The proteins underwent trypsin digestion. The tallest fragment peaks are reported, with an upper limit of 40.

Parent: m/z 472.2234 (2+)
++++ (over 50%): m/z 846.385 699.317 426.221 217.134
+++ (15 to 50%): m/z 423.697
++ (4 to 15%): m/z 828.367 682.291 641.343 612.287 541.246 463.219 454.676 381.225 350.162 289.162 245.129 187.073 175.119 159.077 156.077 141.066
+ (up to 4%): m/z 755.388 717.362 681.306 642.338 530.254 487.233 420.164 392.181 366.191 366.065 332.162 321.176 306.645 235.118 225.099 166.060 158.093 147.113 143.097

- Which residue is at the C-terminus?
  It is arginine (R).

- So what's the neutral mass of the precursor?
  942.432 Da, found by subtracting 1.00728 from the m/z and multiplying the difference by 2.

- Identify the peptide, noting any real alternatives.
  PFSADHGGR, probability 99%

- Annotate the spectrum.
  {"141.066": "int(SA-H2O)", "158.093": "y1-NH3", "159.077": "int(SA)", "175.119": "y1", "187.073": "int(AD)", "217.134": "a2", "245.129": "b2", "289.162": "y3", "306.645": "y6^2", "332.162": "b3", "350.162": "y7^2", "423.697": "y8^2", "426.221": "y4", "463.219": "p-H2O^2", "541.246": "y5", "612.287": "y6", "681.306": "y7-H2O", "682.291": "y7-NH3", "699.317": "y7", "846.385": "y8"}

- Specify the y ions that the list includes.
  y1, y3, y4, y5, y6, y7 and y8.

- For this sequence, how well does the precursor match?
  Using the theoretical m/z of 472.2227, one obtains an error of +1.6 ppm.